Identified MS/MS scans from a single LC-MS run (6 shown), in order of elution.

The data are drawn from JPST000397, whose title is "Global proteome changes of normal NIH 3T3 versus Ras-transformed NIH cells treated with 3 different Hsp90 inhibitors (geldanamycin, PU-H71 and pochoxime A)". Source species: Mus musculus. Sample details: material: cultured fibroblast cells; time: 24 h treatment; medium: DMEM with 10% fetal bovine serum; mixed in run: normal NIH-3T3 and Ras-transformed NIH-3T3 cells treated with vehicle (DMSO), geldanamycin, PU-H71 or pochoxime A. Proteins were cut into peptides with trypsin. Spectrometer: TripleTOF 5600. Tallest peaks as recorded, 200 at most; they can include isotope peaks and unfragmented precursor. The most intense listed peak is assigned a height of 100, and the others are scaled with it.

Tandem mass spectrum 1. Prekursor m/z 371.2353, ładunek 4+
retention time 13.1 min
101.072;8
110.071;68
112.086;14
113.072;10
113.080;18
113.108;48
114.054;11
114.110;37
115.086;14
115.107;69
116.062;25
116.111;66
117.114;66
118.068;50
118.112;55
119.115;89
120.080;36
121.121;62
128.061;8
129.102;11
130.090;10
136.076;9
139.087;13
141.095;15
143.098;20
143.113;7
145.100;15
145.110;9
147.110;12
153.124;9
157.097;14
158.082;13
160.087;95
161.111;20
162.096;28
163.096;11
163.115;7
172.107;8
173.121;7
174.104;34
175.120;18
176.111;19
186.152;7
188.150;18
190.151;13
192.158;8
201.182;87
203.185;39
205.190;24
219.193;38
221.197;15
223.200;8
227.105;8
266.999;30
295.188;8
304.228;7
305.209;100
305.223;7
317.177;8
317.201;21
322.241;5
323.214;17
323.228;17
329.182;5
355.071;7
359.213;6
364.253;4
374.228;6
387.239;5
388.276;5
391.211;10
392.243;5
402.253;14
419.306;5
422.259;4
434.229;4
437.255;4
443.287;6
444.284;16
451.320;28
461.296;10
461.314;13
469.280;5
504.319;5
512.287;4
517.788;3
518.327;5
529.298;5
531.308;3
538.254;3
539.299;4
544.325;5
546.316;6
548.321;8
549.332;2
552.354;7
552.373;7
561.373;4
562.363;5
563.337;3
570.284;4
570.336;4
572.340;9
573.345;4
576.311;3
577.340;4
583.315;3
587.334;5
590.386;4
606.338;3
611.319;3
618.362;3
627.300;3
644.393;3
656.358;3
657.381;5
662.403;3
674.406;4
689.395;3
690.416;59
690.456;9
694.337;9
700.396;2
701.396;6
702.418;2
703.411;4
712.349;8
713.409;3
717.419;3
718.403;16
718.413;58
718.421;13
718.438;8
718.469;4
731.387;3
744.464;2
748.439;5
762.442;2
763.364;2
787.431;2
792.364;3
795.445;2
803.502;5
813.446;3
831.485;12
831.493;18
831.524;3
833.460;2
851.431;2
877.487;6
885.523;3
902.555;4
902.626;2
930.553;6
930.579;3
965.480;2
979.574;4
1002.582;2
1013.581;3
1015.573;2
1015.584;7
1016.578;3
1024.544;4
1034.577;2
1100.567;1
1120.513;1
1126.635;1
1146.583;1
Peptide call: (+304.21)-RQELVTK(+304.21) - 90%
Peak assignments: Imm-Q (101.072), Imm-R-NH3 (112.086), reporter (113.108), reporter (114.110), reporter (115.107), reporter (116.111), reporter (117.114), reporter (118.112), reporter (119.115), reporter (121.121), b2++ (295.188), whole tag (305.209), y1 (451.320), b1 (461.314), y2 (552.373), a2 (561.373), b2-NH3 (572.340), b2-NH3 isotope (573.345), a3 (690.416), b3-H2O (700.396), b3-NH3 (701.396), b3 (718.413), a4 (803.502), b4 (831.493), b5 (930.553)

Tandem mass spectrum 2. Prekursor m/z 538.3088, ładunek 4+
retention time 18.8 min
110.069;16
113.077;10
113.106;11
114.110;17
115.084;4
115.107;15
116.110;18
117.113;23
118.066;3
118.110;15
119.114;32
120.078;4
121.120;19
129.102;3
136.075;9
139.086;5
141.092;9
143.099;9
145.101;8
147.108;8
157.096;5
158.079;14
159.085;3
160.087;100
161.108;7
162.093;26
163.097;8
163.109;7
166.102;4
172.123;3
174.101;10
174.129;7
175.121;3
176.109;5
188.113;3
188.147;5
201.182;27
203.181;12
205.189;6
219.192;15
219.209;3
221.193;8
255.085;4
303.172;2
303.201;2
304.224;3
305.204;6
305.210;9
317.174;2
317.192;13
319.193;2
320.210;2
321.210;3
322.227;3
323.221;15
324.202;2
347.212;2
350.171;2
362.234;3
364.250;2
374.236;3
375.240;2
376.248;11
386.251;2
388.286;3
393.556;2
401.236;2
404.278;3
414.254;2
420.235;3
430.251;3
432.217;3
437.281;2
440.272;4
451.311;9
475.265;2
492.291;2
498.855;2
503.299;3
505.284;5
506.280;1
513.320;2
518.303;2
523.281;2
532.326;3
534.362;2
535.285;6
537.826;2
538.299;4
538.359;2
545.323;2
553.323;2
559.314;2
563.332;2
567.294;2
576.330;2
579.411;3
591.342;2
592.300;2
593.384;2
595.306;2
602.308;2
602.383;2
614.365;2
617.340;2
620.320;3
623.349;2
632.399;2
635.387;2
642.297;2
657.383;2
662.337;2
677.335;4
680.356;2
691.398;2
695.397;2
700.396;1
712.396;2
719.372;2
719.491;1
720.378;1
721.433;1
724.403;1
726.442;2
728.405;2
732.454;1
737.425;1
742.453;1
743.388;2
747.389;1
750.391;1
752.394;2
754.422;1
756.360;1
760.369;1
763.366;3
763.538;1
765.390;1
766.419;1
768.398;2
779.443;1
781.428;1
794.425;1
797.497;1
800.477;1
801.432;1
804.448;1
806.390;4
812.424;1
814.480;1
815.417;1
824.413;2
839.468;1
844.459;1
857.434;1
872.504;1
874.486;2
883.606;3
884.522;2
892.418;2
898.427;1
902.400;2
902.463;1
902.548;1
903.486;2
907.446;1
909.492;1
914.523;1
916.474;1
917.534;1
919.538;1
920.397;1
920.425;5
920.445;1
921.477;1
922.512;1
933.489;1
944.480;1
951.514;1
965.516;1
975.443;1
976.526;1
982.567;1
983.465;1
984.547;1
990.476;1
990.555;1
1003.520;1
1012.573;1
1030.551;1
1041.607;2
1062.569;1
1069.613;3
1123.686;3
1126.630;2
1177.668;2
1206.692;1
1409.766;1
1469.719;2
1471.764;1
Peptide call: (+304.21)-AEDGENYAIK(+304.21)K(+304.21) - 90%
Peak assignments: reporter (113.106), reporter (114.110), reporter (115.107), reporter (116.110), reporter (117.113), reporter (118.110), reporter (119.114), reporter (121.120), Imm-Y (136.075), whole tag (305.210), b1 (376.248), y1 (451.311), y3++ (498.855), b2 (505.284), y4++ (534.362), b3-H2O (602.308), b3 (620.320), b4 (677.335), b5 (806.390), y2 (883.606), b6-H2O (902.400), b6 (920.425)

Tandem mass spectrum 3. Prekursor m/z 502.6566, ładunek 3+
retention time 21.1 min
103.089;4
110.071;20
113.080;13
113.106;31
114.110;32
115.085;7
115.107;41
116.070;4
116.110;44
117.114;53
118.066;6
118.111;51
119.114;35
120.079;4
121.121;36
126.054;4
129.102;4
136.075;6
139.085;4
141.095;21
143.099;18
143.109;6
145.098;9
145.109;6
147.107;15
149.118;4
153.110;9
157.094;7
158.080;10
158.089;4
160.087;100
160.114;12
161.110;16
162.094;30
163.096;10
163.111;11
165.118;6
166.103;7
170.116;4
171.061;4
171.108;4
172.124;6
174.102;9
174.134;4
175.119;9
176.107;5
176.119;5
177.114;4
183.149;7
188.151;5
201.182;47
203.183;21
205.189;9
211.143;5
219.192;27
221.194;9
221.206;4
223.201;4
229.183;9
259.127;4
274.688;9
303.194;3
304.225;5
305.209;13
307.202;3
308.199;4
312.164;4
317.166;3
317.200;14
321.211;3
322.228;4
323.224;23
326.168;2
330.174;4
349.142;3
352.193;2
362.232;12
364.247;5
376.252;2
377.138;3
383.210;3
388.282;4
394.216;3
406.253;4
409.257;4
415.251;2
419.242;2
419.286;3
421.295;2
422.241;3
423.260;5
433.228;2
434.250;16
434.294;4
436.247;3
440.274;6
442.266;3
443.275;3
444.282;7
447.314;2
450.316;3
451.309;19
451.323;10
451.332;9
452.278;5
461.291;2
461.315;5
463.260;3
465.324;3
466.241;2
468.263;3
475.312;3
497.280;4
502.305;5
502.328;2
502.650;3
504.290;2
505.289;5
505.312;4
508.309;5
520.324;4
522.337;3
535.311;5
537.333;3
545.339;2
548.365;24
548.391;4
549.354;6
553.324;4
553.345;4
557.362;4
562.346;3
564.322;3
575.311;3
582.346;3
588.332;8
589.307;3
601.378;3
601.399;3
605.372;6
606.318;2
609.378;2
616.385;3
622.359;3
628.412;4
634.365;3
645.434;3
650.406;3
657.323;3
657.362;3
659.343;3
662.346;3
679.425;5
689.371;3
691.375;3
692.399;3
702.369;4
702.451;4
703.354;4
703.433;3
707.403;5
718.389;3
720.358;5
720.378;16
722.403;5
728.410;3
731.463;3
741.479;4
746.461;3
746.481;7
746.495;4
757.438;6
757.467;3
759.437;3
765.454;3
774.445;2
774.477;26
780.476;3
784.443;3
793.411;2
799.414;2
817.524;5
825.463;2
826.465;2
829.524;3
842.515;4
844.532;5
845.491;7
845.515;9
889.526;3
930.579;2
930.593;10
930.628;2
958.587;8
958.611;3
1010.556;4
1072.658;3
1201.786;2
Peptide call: (+304.21)-RLAEALPK(+304.21) - 90%
Peak assignments: reporter (113.106), reporter (114.110), reporter (115.107), reporter (116.110), reporter (117.114), reporter (118.111), reporter (119.114), reporter (121.121), y2++ (274.688), b3++ (323.224), b5++ (423.260), y1-NH3 (434.294), y1 (451.323), b1 (461.315), y2 (548.365), b2-NH3 (557.362), b3-NH3 (628.412), b3 (645.434), a4 (746.481), b4-NH3 (757.438), b4 (774.477), a5 (817.524), b5 (845.515), b6 (958.587)

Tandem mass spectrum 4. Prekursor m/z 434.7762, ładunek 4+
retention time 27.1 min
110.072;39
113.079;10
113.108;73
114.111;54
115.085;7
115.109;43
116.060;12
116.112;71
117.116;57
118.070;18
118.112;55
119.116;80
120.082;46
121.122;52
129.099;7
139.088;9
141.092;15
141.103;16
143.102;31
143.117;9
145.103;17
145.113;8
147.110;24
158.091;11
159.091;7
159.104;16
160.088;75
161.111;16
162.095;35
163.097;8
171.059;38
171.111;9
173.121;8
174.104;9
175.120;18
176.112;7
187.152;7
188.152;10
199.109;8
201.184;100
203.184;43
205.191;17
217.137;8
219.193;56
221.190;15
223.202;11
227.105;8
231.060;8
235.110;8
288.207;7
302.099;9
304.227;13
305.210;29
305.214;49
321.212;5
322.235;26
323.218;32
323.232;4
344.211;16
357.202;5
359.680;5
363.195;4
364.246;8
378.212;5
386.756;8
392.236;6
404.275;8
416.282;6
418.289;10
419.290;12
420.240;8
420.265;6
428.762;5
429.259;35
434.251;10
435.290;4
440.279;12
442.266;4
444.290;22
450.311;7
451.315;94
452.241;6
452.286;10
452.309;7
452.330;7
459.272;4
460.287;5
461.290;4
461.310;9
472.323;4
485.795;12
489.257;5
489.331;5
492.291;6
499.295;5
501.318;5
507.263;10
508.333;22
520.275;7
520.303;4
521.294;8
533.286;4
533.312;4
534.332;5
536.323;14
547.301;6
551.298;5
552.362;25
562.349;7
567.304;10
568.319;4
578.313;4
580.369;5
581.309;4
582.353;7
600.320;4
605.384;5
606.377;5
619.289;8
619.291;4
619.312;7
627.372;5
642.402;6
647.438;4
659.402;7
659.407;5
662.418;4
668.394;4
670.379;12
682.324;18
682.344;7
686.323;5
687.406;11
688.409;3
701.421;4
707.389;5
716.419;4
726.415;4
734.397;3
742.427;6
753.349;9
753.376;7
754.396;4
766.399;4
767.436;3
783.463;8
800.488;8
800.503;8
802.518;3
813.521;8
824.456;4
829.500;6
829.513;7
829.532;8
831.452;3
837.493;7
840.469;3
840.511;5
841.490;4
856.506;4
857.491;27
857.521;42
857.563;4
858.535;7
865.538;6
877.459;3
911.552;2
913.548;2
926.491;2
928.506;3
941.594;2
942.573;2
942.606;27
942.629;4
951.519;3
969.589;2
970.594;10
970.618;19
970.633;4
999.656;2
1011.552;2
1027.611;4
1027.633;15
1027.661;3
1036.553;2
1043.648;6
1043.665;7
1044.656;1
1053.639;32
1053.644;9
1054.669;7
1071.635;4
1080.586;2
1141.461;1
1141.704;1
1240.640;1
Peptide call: (+304.21)-RPELGITLTK(+304.21) - 99%
Peak assignments: reporter (113.108), reporter (114.111), reporter (115.109), reporter (116.112), reporter (117.116), reporter (118.112), reporter (119.116), reporter (121.122), whole tag (305.210), b4-NH3++ (392.236), b5++ (429.259), y1 (451.315), y6-NH3++ (460.287), b1 (461.310), b6++ (485.795), b7++ (536.323), y2 (552.362), y3-H2O (647.438), a3 (659.407), b3-NH3 (670.379), b3 (687.406), b3 isotope (688.409), b4-NH3 (783.463), b4 (800.488), b6 (970.594), a7 (1043.648), a7 isotope (1044.656), b7-H2O (1053.639), b7 (1071.635)

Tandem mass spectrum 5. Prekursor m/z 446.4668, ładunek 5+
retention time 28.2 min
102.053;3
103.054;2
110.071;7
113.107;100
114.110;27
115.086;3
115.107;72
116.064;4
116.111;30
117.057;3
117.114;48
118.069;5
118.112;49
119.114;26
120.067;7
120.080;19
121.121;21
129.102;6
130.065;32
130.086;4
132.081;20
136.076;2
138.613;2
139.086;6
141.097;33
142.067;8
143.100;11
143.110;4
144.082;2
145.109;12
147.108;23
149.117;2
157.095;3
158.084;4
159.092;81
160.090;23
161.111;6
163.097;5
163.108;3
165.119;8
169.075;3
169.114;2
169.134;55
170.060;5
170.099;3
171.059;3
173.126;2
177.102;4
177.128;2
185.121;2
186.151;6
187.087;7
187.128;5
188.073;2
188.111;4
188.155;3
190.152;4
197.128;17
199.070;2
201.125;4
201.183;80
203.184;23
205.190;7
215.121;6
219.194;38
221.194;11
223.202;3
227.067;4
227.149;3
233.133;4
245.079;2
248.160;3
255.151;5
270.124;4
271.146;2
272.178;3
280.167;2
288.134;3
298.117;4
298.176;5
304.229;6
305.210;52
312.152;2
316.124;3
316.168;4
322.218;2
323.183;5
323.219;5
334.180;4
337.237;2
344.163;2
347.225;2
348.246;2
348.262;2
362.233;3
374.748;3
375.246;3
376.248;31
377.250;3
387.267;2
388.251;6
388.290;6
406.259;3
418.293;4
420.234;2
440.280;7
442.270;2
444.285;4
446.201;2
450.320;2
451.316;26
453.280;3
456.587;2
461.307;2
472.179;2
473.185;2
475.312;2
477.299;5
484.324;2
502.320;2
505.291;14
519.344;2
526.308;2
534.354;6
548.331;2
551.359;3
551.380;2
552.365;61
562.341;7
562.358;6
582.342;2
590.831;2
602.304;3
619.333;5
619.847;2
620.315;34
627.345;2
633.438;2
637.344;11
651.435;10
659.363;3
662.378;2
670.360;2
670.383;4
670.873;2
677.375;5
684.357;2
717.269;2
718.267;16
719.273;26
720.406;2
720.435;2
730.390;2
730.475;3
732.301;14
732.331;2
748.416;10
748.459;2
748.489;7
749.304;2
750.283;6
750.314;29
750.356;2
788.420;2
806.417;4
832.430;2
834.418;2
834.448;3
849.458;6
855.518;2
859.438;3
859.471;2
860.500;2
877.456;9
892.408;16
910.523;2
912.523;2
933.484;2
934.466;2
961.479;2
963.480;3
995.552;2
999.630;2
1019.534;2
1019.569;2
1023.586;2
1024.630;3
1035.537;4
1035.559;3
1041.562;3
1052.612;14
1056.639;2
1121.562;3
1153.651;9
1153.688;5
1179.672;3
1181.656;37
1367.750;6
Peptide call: (+304.21)-AEDK(+304.21)EWIPVTK(+304.21) - 99%
Peak assignments: Imm-E (102.053), reporter (113.107), reporter (114.110), reporter (115.107), reporter (116.111), reporter (117.114), reporter (118.112), reporter (119.114), reporter (121.121), Imm-W (159.092), internal PVT-H2O (280.167), internal PVT (298.176), whole tag (305.210), y4++ (374.748), b1 (376.248), b1 isotope (377.250), y1 (451.316), a2 (477.299), b2 (505.291), y2-H2O (534.354), y2 (552.365), b3-H2O (602.304), b3 (620.315), y3 (651.435), internal EDK(+304.21)-H2O (659.363), internal EDK(+304.21) (677.375), y4-H2O (730.475), y4 (748.489), internal EDK(+304.21)E (806.417), b4 (1052.612), b5 (1181.656), b6 (1367.750)

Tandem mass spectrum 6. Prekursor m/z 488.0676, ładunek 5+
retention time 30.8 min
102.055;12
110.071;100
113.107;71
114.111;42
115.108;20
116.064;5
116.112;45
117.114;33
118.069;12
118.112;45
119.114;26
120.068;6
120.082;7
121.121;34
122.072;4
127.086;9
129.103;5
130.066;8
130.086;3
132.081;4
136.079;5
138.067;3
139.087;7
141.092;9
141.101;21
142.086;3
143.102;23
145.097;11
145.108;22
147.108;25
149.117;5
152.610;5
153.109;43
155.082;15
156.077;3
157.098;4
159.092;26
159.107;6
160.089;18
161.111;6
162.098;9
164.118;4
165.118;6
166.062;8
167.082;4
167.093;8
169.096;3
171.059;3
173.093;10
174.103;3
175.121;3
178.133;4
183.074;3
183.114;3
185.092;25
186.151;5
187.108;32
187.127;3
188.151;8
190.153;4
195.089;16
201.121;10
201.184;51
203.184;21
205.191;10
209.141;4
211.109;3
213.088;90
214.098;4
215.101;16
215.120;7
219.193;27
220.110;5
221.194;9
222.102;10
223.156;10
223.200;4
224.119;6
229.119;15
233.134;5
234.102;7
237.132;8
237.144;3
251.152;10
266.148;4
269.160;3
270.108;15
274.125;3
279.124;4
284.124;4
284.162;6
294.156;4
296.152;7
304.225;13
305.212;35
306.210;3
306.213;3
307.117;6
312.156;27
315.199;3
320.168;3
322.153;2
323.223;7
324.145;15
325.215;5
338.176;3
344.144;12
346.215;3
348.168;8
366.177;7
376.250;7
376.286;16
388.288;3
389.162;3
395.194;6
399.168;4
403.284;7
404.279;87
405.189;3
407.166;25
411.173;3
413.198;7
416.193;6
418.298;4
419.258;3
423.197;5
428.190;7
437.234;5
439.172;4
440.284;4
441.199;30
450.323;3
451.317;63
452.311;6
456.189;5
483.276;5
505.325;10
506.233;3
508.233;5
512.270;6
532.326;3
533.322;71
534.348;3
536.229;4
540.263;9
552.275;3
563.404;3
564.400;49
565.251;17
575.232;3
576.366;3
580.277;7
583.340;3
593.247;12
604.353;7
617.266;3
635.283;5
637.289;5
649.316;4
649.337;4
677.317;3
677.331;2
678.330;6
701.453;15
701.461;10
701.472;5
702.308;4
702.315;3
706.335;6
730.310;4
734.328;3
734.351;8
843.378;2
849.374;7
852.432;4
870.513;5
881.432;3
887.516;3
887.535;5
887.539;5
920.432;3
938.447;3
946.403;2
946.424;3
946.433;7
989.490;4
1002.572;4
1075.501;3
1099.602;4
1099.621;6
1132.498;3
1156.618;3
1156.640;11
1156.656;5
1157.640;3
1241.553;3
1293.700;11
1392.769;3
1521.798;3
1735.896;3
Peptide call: (+304.21)-VEAPDVEVHGPDWHLK(+304.21) - 99%
Peak assignments: Imm-E (102.055), Imm-H (110.071), reporter (113.107), reporter (114.111), reporter (115.108), reporter (116.112), reporter (117.114), reporter (118.112), reporter (119.114), reporter (121.121), Imm-W (159.092), internal GPD (270.108), internal APD (284.124), internal VHG (294.156), whole tag (305.212), whole tag isotope (306.213), internal PDV (312.156), internal DVE (344.144), internal EVH-H2O (348.168), internal EVH (366.177), a1 (376.286), internal PDW (399.168), b1 (404.279), internal HGPD (407.166), internal EVHG (423.197), internal DWH (439.172), internal PDVE (441.199), y1 (451.317), internal GPDW (456.189), a2 (505.325), b2 (533.322), internal PDVEV (540.263), y2 (564.400), a3 (576.366), b3 (604.353), y3 (701.461), y4-NH3 (870.513), y4 (887.539), y5 (1002.572), y6 (1099.621), y7 (1156.640), y7 isotope (1157.640), y8 (1293.700), y9 (1392.769), y10 (1521.798), y12 (1735.896)